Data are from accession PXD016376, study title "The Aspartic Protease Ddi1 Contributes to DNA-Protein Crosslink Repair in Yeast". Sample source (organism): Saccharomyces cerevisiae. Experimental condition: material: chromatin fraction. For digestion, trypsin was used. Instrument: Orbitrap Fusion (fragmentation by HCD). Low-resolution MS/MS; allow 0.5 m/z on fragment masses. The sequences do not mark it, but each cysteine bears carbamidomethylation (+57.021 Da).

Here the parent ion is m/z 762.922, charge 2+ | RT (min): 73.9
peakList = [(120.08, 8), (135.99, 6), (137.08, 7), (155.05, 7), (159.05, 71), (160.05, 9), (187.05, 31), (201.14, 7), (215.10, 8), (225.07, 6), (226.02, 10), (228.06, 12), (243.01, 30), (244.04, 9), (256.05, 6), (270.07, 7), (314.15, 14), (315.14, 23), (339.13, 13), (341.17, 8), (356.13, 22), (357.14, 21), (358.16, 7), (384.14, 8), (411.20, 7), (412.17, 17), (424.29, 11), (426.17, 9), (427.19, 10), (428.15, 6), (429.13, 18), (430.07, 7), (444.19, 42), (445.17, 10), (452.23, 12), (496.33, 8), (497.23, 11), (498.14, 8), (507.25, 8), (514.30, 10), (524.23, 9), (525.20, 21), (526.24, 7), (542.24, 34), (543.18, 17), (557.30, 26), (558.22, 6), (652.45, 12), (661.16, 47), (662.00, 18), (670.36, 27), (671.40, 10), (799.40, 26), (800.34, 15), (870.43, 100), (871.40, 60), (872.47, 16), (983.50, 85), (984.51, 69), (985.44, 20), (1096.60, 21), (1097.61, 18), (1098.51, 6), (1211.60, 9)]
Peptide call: SVQNLIAELLSSDK(+8.01) 99%
Modifications: a heavy SILAC label on K14
Theoretical neutral mass: 1523.8286 Da
Cleavages seen: 12 of 13
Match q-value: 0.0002
Source protein: V-type proton ATPase subunit H (VMA13, P41807)
Protein positions: 95-108
Taxon: Saccharomyces cerevisiae
Order not shown by the fragments: S1-V2
Assigned peaks: 137.08: y(1)-H2O, 155.05: y(1), 159.05: a(2), 187.05: b(2), 270.07: y(2), 315.14: b(3), 339.13: y(3)-H2O, 357.14: y(3), 358.16: y(3) 13C, 411.20: b(4)-H2O, 412.17: b(4)-NH3, 426.17: y(4)-H2O, 427.19: y(4)-NH3, 429.13: b(4), 430.07: b(4) 13C, 444.19: y(4), 445.17: y(4) 13C, 514.30: a(5), 524.23: b(5)-H2O, 525.20: b(5)-NH3, 526.24: b(5)-NH3 13C, 542.24: b(5), 557.30: y(5), 558.22: y(5) 13C, 670.36: y(6), 671.40: y(6) 13C, 799.40: y(7), 800.34: y(7) 13C, 870.43: y(8), 871.40: y(8) 13C, 983.50: y(9), 1096.60: y(10), 1097.61: y(10) 13C